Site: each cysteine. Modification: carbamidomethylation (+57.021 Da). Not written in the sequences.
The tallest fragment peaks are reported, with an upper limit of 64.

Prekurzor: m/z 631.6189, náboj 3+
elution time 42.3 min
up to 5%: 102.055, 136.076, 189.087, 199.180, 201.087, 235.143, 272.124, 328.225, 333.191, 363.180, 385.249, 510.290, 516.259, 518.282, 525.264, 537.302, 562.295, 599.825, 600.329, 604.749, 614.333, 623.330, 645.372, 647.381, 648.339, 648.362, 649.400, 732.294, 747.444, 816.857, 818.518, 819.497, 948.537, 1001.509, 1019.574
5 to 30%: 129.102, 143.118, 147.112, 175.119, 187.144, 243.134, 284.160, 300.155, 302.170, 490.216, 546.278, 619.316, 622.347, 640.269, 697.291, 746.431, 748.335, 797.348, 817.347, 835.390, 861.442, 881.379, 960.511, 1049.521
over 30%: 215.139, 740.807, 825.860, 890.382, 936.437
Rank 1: IEGISNANDESDREGMR
Estimated confidence: firm
Close rivals: none
Modified residues: none
Molecular formula: C73H121N25O32S
Precursor mass error: +1.0 ppm
Share of listed intensity explained: 56%
Cleavages seen: 10 of 16
Observed mass: 1891.835 Da
Ions assigned: {"imm E": 102.06, "y1+": 175.12, "a2+": 215.14, "b2+": 243.13, "b3+": 300.16, "y3+": 363.18, "y8++": 490.22, "y10++": 604.75, "y11++": 640.27, "y12++": 697.29, "y13-NH3++": 732.29, "y13++": 740.81, "y14++": 797.35, "y15-H2O++": 816.86, "y15-NH3++": 817.35, "y15++": 825.86, "y16-H2O++": 881.38, "y16++": 890.38}

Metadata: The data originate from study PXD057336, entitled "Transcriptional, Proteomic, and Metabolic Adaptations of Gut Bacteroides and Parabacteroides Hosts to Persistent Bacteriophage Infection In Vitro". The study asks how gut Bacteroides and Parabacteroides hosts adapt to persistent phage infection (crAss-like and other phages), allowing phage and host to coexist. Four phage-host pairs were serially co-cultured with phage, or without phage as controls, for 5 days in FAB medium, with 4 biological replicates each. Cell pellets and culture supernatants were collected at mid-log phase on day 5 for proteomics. The peptides come from proteins digested with trypsin. Precursors were fragmented using HCD; instrument: Orbitrap Exploris 480.